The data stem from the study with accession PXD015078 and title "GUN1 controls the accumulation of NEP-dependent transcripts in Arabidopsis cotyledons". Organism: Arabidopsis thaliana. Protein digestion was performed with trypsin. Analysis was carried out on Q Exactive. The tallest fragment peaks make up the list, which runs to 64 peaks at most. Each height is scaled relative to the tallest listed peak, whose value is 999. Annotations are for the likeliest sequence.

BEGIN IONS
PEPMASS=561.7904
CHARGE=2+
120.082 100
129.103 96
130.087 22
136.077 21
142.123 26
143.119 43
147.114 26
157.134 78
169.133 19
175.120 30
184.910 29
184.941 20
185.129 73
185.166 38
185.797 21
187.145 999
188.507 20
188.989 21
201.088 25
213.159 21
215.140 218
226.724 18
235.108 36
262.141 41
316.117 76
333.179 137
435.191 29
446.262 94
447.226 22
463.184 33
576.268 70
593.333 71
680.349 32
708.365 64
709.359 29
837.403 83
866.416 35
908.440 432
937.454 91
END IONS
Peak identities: 147.114: y1; 262.141: y2; 333.179: y3; 446.262: y4; 593.333: y5; 708.365: y6; 837.403: y7; 908.440: y8; 215.140: b2; 129.103: y1-H2O; 130.087: y1-NH3; 187.145: a2; 157.134: internal-LA-CO; 185.129: internal-LA; 201.088: internal-AE; 316.117: internal-AED; 447.226: internal-DFLA; 463.184: internal-AEDF; 120.082: immonium F
Top hit: TLAEDFLADK [confident]
Modifications: none
Molecular formula: C50H79N11O18
Precursor mass error: +5.2 ppm
Matched intensity: 81%
Bonds covered: 8 of 9
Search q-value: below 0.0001
Species: Arabidopsis thaliana
Neutral mass: 1121.566 Da
Order taken from the database: T1-L2